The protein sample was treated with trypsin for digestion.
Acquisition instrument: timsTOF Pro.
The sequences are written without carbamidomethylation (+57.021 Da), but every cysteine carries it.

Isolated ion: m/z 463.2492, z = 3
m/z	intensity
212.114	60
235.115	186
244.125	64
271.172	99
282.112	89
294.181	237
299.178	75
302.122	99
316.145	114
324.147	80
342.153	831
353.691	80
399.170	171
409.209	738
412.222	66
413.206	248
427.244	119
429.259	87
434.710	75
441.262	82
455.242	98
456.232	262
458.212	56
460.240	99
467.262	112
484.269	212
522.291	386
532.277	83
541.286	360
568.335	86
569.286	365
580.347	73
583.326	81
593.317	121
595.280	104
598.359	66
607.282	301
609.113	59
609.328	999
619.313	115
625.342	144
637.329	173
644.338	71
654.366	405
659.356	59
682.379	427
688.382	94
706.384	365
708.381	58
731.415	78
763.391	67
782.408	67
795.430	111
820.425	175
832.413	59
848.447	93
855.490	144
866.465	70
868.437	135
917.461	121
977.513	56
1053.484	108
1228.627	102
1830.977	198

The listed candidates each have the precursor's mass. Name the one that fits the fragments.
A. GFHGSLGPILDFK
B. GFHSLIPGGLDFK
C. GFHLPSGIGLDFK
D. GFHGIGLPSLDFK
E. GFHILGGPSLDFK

Which one? E, GFHILGGPSLDFK.

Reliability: confident
Assigned peaks:
  294.181 y2
  409.209 y3
  522.291 y4
  609.328 y5
  706.384 y6
  353.691 y6^2
  763.391 y7
  820.425 y8
  467.262 y9^2
  342.153 b3
  455.242 b4
  568.335 b5
  625.342 b6
  682.379 b7
  866.465 b9
  583.326 y11-18^2
  324.147 b3-18
  848.447 b9-18
  427.244 a4
  413.206 internal PSLD